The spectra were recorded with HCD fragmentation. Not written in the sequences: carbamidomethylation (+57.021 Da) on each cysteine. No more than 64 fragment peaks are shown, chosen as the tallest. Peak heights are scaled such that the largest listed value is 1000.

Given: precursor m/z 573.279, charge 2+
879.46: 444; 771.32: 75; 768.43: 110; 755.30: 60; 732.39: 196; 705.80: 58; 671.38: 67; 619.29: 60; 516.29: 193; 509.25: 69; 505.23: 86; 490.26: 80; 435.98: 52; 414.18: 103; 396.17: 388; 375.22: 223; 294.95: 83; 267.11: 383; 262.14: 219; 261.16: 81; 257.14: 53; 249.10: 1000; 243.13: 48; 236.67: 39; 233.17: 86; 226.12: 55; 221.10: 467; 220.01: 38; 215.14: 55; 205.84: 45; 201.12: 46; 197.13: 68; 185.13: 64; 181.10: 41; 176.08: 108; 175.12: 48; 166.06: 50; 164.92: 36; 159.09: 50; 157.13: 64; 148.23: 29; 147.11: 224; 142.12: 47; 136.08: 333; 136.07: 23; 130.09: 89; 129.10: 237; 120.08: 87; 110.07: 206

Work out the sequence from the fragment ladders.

Precursor m/z = 573.279, charge = 2+, neutral mass = 1144.543 Da.

From a start of water plus a proton (19.018), the y ions read from the C-terminal end:
y1 147.11: +128.09 = K
y2 262.14: +115.03 = D
y3 375.22: +113.08 = L/I
y4 490.26: +115.04 = maybe D
y5 619.29: +129.03 = E
y6 732.39: +113.10 = L/I
y7 879.46: +147.07 = F
Final y -> MH+: 266.09 = a gap that fits E + H (order open)

b ladder as read from the N-terminus, with a proton (1.007) as the base:
b2 267.11: +266.10 = a gap that fits E + H (order open)
b3 414.18: +147.07 = F
b(n) 771.32: +357.14 = residues not identified by this step
Remaining mass between the last b ion and MH+ - H2O: 356.22 = residues not identified by this step

The steps fix (266.10 Da)FLE(115.04 Da)LDK, where a mass stands for residues that they leave open. Any L could be I.

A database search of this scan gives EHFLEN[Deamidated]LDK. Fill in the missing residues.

266.10 = EH (calculated 266.102)
115.04 = N[Deamidated] (calculated 115.027)
Peptide mass: 1144.540 Da (calculated).

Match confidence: very high
Explained peaks:
m/z 249.10: b_2-H2O
m/z 879.46: y_7
m/z 396.17: b_3-H2O
m/z 267.11: b_2
m/z 129.10: y_1-H2O
m/z 147.11: y_1
m/z 375.22: y_3
m/z 262.14: y_2
m/z 110.07: imm H
m/z 732.39: y_6
m/z 414.18: b_3
m/z 130.09: y_1-NH3
m/z 120.08: imm F
m/z 233.17: internal FL-CO
m/z 505.23: internal FLEN[Deamidated]
m/z 261.16: internal FL
m/z 490.26: y_4
m/z 771.32: b_6
m/z 509.25: b_4-H2O
m/z 619.29: y_5
m/z 215.14: internal LE-CO
m/z 243.13: internal LE